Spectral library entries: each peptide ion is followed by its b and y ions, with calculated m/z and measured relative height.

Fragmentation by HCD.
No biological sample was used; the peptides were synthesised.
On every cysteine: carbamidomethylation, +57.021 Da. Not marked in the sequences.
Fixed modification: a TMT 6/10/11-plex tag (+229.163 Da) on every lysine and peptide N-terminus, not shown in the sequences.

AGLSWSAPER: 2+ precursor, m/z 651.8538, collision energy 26
(175.1190, 100) [y_1]
(301.2073, 33) [b_1]
(358.2288, 10) [b_2]
(401.2143, 18) [y_3]
(471.3128, 27) [b_3]
(558.3448, 17) [b_4]
(559.2834, 19) [y_5]
(744.4242, 15) [b_5]
(745.3628, 13) [y_6]
(831.4562, 25) [b_6]
(832.3948, 30) [y_7]
(902.4933, 74) [b_7]
(1002.5003, 31) [y_9]
(1128.5887, 78) [b_9]

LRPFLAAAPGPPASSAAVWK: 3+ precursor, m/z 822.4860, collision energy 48
(343.2543, 24) [b_1]
(372.2419, 8) [b_4^2]
(376.2757, 85) [y_1]
(428.7840, 15) [b_5^2]
(464.3025, 56) [b_6^2]
(499.3554, 25) [b_2]
(499.8211, 58) [b_7^2]
(535.3396, 35) [b_8^2]
(562.3550, 100) [y_2]
(583.8660, 6) [b_9^2]
(612.3767, 24) [b_10^2]
(621.8558, 5) [y_10^2]
(660.9031, 3) [b_11^2]
(661.4235, 26) [y_3]
(732.4606, 19) [y_4]
(743.4766, 7) [b_4]
(803.4977, 11) [y_5]
(856.5606, 9) [b_5]
(890.5297, 7) [y_6]
(927.5977, 22) [b_6]
(977.5618, 8) [y_7]
(998.6348, 26) [b_7]
(1048.5989, 4) [y_8]
(1069.6720, 23) [b_8]
(1145.6516, 5) [y_9]
(1166.7247, 5) [b_9]
(1223.7462, 20) [b_10]

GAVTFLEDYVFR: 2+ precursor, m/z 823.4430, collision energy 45
(175.1190, 94) [y_1]
(287.1917, 56) [b_1]
(322.1874, 25) [y_2]
(358.2288, 98) [b_2]
(421.2558, 11) [y_3]
(457.2972, 68) [b_3]
(558.3448, 82) [b_4]
(584.3191, 100) [y_4]
(699.3461, 19) [y_5]
(705.4133, 68) [b_5]
(818.4974, 18) [b_6]
(828.3887, 3) [y_6]
(947.5400, 9) [b_7]
(1062.5669, 33) [b_8]
(1189.5887, 6) [y_9]

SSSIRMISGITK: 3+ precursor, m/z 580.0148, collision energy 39
(317.2022, 22) [b_1]
(376.2757, 67) [y_1]
(380.7294, 67) [b_5^2]
(404.2343, 11) [b_2]
(446.2496, 11) [b_6^2]
(477.3234, 100) [y_2]
(491.2663, 56) [b_3]
(546.3077, 11) [b_8^2]
(574.8184, 22) [b_9^2]
(590.4075, 22) [y_3]
(604.3503, 22) [b_4]
(631.3604, 11) [b_10^2]
(647.4290, 44) [y_4]
(681.8843, 11) [b_11^2]
(711.4210, 11) [y_11^2]
(734.4610, 67) [y_5]
(847.5450, 22) [y_6]
(978.5855, 11) [y_7]

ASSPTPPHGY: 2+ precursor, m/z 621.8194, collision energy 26
(301.2073, 2) [b_1]
(376.1616, 6) [y_3]
(388.2393, 1) [b_2]
(473.2143, 7) [y_4]
(475.2714, 5) [b_3]
(502.7718, 51) [b_8^2]
(531.2825, 33) [b_9^2]
(570.2671, 71) [y_5]
(673.3718, 100) [b_5]
(768.3675, 2) [y_7]
(770.4246, 2) [b_6]
(867.4774, 1) [b_7]
(942.4316, 1) [y_9]
(1004.5363, 1) [b_8]

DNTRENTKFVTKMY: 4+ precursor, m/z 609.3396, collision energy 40
(182.0812, 32) [y_1]
(313.1216, 9) [y_2]
(345.1971, 100) [b_1]
(358.6981, 36) [b_4^2]
(423.2194, 14) [b_5^2]
(459.2401, 41) [b_2]
(473.2648, 7) [b_8^3]
(480.2408, 11) [b_6^2]
(522.2877, 11) [b_9^3]
(555.3104, 16) [b_10^3]
(560.2878, 25) [b_3]
(588.9930, 7) [b_11^3]
(625.6902, 9) [y_11^3]
(670.3796, 34) [y_3]
(687.9146, 12) [y_7^2]
(697.3871, 38) [y_13^3]
(738.4385, 14) [y_8^2]
(771.4272, 59) [y_4]
(782.9279, 16) [b_9^2]
(795.4599, 12) [y_9^2]
(859.9812, 12) [y_10^2]
(870.4957, 25) [y_5]
(882.9859, 12) [b_11^2]
(1017.5640, 20) [y_6]
(1060.5221, 27) [b_7]

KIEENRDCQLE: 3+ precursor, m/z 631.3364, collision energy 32
(148.0604, 100) [y_1]
(261.1445, 63) [y_2]
(294.2177, 82) [b_1^2]
(350.7597, 53) [b_2^2]
(415.2810, 95) [b_3^2]
(479.8023, 87) [b_4^2]
(536.8238, 32) [b_5^2]
(549.2337, 13) [y_4]
(587.4281, 11) [b_1]
(614.8743, 16) [b_6^2]
(672.3878, 66) [b_7^2]
(752.4031, 32) [b_8^2]
(816.4324, 74) [b_9^2]
(820.3618, 5) [y_6]
(872.9744, 21) [b_10^2]
(934.4047, 29) [y_7]
(1063.4473, 16) [y_8]
(1192.4899, 18) [y_9]
(1305.5740, 18) [y_10]

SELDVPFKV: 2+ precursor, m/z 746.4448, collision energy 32
(317.2022, 12) [b_1]
(446.2448, 26) [b_2]
(475.3441, 13) [y_2]
(559.3289, 12) [b_3]
(622.4125, 4) [y_3]
(674.3558, 100) [b_4]
(687.9053, 37) [b_8^2]
(719.4653, 83) [y_4]
(773.4243, 49) [b_5]
(818.5338, 38) [y_5]
(870.4770, 1) [b_6]
(933.5607, 8) [y_6]
(1017.5454, 2) [b_7]
(1046.6448, 6) [y_7]
(1175.6874, 4) [y_8]

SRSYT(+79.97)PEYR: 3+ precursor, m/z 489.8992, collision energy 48
(175.1190, 90) [y_1]
(237.1553, 63) [b_2^2]
(280.6713, 27) [b_3^2]
(282.6425, 7) [y_4^2]
(317.2022, 18) [b_1]
(338.1823, 100) [y_2]
(362.2030, 9) [b_4^2]
(467.2249, 18) [y_3]
(473.3033, 7) [b_2]
(560.3354, 6) [b_3]
(564.2776, 50) [y_4]